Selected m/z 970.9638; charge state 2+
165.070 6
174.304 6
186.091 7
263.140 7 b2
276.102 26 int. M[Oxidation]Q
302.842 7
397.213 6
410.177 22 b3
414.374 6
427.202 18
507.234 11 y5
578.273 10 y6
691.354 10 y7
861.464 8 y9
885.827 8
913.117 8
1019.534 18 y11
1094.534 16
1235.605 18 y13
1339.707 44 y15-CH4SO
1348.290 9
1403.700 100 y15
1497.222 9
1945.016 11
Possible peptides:
  VYM[Oxidation]QPASEGTGIIAGGAM[Oxidation]R (confident, 99%)
Modifications: oxidation on M3 and oxidation on M18
Molecular formula: C81H133N23O28S2
Explained intensity: 70%
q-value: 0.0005
Protein match: Small ribosomal subunit protein uS5 (rpsE, Q9HWF2)
Residues the ladder does not order: V1-Y2, P5-A6, S7-E8, G9-T10, G11-I12, G15-R19

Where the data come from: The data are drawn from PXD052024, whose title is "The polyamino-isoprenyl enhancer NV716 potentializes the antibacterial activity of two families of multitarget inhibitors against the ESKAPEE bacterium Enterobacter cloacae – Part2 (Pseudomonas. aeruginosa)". organism=Pseudomonas aeruginosa BWHPSA046. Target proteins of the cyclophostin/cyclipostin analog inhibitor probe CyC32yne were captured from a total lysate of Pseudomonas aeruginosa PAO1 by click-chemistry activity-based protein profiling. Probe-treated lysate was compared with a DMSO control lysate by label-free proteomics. Conditions of this sample: strain: PAO1; material: total cell lysate; extract: streptavidin enrichment of desthiobiotin-clicked proteins. Proteins were subjected to digestion with trypsin. Mass spectrometer used: Q Exactive Plus. Fragment peaks have been charge-reduced to 1+ wherever their charge could be determined.